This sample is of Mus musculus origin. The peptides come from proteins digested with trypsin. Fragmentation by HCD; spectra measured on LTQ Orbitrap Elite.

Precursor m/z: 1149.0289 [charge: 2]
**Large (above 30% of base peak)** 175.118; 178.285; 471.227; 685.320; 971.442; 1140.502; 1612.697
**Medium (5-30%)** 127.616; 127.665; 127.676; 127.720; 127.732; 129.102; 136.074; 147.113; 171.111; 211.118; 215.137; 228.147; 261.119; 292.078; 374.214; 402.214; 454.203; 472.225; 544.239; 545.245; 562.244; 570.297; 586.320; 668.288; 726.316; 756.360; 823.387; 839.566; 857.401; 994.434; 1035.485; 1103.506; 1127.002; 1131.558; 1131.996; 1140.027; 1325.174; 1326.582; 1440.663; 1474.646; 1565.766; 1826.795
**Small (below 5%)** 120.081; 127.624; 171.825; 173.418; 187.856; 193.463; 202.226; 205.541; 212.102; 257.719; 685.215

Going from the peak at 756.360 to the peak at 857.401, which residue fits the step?
The distance between the peaks is 101.041, which fits the residue mass of threonine (T), 101.048.

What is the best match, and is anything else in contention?
RAQDVDATNPNYEIMC(cam)MIR
Chance of being right: 0.99

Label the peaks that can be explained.
m/z 175.118: y1
m/z 823.387: y6
m/z 1326.582: y10
m/z 1440.663: y11
m/z 1612.697: y13
m/z 1826.795: y15
m/z 228.147: b2
m/z 471.227: b4
m/z 570.297: b5
m/z 685.320: b6
m/z 756.360: b7
m/z 857.401: b8
m/z 971.442: b9
m/z 1474.646: b13
m/z 402.214: y3-17
m/z 562.244: y4-17
m/z 211.118: b2-17
m/z 454.203: b4-17
m/z 668.288: b6-17
m/z 1140.027: parent-18^2+
m/z 1140.502: parent-17^2+
m/z 212.102: int. NP
m/z 292.078: int. MC(cam)
m/z 136.074: imm Y

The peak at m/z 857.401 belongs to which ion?
m/z 857.401, ion b8, the first 8 residues (RAQDVDAT), charge 1+.